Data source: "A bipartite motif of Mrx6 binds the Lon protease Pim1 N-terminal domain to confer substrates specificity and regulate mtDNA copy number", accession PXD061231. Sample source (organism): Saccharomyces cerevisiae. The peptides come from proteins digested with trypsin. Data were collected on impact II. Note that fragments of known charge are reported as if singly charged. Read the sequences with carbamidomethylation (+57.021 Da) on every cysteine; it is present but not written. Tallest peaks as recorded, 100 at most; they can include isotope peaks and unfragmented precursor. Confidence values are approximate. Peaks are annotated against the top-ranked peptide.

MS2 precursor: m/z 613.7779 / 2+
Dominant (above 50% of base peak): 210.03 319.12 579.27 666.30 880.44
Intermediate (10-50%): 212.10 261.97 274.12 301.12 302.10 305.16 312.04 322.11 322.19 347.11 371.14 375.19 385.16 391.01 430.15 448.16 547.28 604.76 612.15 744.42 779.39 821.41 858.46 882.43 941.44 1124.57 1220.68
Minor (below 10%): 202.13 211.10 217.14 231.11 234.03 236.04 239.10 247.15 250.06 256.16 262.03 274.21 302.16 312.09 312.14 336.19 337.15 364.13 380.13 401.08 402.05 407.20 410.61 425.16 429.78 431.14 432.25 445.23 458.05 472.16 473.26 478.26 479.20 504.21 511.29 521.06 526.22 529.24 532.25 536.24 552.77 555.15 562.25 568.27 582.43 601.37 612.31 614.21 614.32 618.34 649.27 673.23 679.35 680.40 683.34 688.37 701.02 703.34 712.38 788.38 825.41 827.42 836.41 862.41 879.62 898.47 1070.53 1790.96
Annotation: y2-NH3 at 305.16 | a2 at 319.12 | y2 at 322.19 | b2 at 347.11 | b3-H2O at 430.15 | b3 at 448.16 | y4-NH3 at 562.25 | y4 at 579.27 | precursor-H2O++ at 604.76 | y5-NH3 at 649.27 | y5 at 666.30 | y6 at 779.39 | y7-H2O at 862.41 | y7 at 880.44
Call: CWTLSPCFR, probability 0.99
Chemical formula: C54H79N15O14S2; Calculated mass: 1225.5372 Da; Precursor error: +3.3 ppm; Share of listed intensity explained: 35%; Cleavages seen: 5 of 8; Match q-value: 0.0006; Organism: Saccharomyces cerevisiae; Observed mass: 1225.541 Da; Stretches of unproven order: C1-W2, P6-C7, F8-R9